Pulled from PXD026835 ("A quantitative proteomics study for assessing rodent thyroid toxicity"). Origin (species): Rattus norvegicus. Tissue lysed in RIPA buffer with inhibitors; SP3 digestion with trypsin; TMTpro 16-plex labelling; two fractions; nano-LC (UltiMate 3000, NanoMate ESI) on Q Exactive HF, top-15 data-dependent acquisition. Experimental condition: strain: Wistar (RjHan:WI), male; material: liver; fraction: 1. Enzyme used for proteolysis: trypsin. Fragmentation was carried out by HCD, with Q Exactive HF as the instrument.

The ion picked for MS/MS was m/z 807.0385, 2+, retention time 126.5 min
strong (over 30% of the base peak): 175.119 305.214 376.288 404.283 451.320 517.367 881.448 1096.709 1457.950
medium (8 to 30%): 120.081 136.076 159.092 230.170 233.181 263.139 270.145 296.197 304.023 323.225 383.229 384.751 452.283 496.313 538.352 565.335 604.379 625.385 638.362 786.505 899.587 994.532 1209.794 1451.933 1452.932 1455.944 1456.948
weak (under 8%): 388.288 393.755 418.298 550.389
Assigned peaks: 175.119 y1 +R, 1096.709 y10, 1209.794 y11 +I, 404.283 b1 +(tmtpro)-V, 517.367 b2 +I, 786.505 b5 +PTA, 899.587 b6 +L, 376.288 a1, 270.145 PTA internal, 383.229 IPTA internal, 496.313 PTALL internal, 305.214 tag ion
Plausible peptides: {"(tmtpro)-VIPTALLSLLLR": "90%"}
Theoretical neutral mass: 1612.0612 Da
Mass error: +0.8 ppm
Intensity explained: 48%
Species: Rattus norvegicus
Precursor neutral mass: 1612.062 Da
Order taken from the database: P3-A5, L7-L11